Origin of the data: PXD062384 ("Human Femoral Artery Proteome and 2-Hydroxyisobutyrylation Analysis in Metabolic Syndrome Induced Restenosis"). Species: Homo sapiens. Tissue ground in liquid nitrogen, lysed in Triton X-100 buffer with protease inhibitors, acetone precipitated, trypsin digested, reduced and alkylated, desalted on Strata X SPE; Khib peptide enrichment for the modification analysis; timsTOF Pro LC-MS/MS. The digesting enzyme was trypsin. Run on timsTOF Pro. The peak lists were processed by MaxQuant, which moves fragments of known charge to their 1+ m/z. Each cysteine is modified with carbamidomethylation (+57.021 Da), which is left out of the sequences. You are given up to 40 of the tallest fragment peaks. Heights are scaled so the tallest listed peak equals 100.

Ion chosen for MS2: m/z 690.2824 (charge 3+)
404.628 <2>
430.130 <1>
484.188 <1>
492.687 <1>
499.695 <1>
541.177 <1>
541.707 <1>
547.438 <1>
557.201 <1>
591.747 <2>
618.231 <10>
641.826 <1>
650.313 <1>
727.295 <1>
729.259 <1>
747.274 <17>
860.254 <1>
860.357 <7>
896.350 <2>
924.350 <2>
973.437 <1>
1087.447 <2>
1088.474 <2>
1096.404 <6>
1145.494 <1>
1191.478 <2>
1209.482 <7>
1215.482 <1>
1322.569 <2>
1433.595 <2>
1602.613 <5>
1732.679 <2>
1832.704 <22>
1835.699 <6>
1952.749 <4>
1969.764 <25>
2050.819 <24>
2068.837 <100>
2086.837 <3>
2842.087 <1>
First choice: VHTECCHGDLLECAD[Dehydrated]DR
Posterior probability: 40%
Other contenders: VHTECCHGDLLECADD[Dehydrated]R (40%)
Positional isomers that this scan does not fully resolve.
Organism: Homo sapiens | Observed mass: 2067.825 Da
Fragment assignments for the first candidate:
y5 618.231
y6-H2O 729.259
y6 747.274
y7 860.357
a7 896.350
b7 924.350
y8 973.437
y9 1088.474
b9 1096.404
y10 1145.494
b10-H2O 1191.478
b10 1209.482
b11 1322.569
b12-H2O 1433.595
y13 1602.613
y15 1832.704
y16-NH3 1952.749
y16 1969.764
p 2068.837